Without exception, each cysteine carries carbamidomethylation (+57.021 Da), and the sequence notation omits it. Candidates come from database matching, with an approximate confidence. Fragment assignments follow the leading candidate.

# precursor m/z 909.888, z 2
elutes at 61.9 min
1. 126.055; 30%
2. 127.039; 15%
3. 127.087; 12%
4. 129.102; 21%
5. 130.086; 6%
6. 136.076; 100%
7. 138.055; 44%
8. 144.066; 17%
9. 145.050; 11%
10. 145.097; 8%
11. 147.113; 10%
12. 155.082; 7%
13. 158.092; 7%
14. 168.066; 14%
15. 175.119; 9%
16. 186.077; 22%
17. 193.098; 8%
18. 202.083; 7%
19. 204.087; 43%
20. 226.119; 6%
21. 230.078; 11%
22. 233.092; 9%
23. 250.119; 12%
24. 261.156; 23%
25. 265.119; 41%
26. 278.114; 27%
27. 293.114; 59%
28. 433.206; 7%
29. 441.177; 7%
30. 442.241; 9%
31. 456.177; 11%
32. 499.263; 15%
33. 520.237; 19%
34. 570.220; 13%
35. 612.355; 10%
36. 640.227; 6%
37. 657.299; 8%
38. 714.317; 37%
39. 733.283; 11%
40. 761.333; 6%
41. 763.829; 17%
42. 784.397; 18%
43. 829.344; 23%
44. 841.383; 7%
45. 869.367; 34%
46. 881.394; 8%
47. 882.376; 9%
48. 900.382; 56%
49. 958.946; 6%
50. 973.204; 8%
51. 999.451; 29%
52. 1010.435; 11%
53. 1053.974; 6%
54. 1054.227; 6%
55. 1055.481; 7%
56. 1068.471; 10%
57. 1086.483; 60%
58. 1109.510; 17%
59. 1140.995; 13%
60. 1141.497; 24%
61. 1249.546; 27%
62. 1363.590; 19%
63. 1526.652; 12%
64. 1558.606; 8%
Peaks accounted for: immonium Y 136.076; y11+ 1086.483; b2+ 293.114; y9+ 900.382; a2+ 265.119; y7+ 714.317; y10+ 999.451; int(YN) 278.114; y12+ 1249.546; y8+ 829.344; y2+ 261.156; y1-H2O+ 129.102; y13+ 1363.590; y5+ 520.237; y14++ 763.829; b4+ 570.220; y14+ 1526.652; int(YN-CO) 250.119; int(DN) 230.078; b3+ 456.177; b5+ 733.283; y11-H2O+ 1068.471; y1+ 147.113; y9-H2O+ 882.376; b14+ 1558.606; y6+ 657.299; int(YNY) 441.177; y4+ 433.206; int(DN-CO) 202.083; y1-NH3+ 130.086
Suggested sequence: YEYNYSVADGHSGDNK (high, 99%)
PTMs: none | Monoisotopic mass: 1817.7493 Da | Matched intensity: 60% | Cleavages seen: 13 of 15 | Measured neutral mass: 1817.761 Da | Residues whose order the peaks leave open: Y1-E2, G13-D14

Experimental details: Biological source: Bombyx mori. The sample: extract: HILIC glycopeptide enrichment, trypsin in-solution digest. Digestion enzyme: trypsin. Mass spectrometer Q Exactive HF, fragmentation HCD.